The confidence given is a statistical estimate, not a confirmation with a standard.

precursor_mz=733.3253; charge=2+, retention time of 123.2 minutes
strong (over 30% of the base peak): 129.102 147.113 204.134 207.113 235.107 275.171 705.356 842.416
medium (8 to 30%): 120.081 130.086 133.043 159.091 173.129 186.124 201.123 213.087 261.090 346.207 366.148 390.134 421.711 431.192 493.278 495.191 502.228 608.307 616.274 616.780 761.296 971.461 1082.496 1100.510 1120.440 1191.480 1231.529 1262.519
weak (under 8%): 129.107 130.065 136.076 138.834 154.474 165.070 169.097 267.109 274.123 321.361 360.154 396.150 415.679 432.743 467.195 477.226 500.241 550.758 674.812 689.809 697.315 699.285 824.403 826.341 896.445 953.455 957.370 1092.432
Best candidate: SFMEEHPDFAAGK, confident, 99%
Modified residues: none
Calculated mass: 1464.6344 Da
Error: +1.1 ppm
Backbone bonds with an ion: 12 of 12
Protein match: Regulatory protein zeste (LOC113498421, A0A7E5W0Y7)
Neutral mass: 1464.636 Da
Cleavage: one end was not made by the enzyme
Stretches of unproven order: none
What each peak is: 207.113: a2, 705.356: y7, 204.134: y2, 129.102: y1-H2O, 235.107: b2, 275.171: y3, 842.416: y8, 147.113: y1, 130.086: y1-NH3, 1231.529: y11, 761.296: b6, 1100.510: y10, 493.278: y5, 1191.480: b10, 971.461: y9, 186.124: y2-H2O, 261.090: internal ME, 120.081: imm(F), 1120.440: b9, 1262.519: b11, 616.780: y11^2 iso1, 616.274: y11^2, 608.307: y6, 213.087: internal PD, 421.711: y8^2, 495.191: b4, 346.207: y4, 431.192: internal PDFA, 502.228: internal PDFAA, 366.148: b3, 1082.496: y10-H2O, 390.134: internal MEE, 267.109: internal EH, 467.195: a4, 953.455: y9-H2O, 689.809: y12^2, 824.403: y8-H2O, 477.226: y9-H2O^2, 360.154: internal PDF, 396.150: internal EEH, 550.758: y10^2

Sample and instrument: organism=Trichoplusia ni. Recorded for this sample: strain: High Five cells; material: purified recombinant human UBR4/KCMF1/CALM1 complex with copurified insect proteins; extract: HisTrap affinity and size-exclusion purification. The proteins were cleaved with trypsin. The instrument in this experiment was Orbitrap Exploris 480; ions were fragmented by HCD.